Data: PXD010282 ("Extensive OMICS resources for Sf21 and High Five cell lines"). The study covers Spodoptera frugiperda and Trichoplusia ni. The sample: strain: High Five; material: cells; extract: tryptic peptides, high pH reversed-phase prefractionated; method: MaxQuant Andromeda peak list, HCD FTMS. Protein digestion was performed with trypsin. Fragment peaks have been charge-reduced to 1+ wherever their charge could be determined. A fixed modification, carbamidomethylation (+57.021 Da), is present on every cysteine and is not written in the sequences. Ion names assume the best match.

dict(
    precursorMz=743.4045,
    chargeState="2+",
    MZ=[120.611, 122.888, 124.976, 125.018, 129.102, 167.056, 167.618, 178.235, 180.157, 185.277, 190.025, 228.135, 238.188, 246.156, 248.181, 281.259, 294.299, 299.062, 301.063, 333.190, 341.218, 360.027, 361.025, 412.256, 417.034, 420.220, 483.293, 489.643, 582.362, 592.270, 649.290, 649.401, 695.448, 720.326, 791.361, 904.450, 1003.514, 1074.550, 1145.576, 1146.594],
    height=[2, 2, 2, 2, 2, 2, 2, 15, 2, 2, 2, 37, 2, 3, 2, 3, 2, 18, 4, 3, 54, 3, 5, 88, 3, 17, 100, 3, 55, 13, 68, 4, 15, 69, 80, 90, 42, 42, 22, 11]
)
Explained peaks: [(246.16, "y2"), (333.19, "y3"), (420.22, "y4"), (592.27, "y6"), (649.29, "y7"), (720.33, "y8"), (791.36, "y9"), (904.45, "y10"), (1003.51, "y11"), (1074.55, "y12"), (228.14, "b2"), (341.22, "b3"), (412.26, "b4"), (483.29, "b5"), (582.36, "b6"), (695.45, "b7")]
Proposed peptide: [Carbamyl]-ALLAAVLAAGGDSSAR [90%]
Mods: carbamylation on the N-terminus | Formula: C62H108N20O22 | Intensity explained: 87% | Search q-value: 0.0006 | Organism: Trichoplusia ni | Stretches of unproven order: A1-L2, G11-D12, A15-R16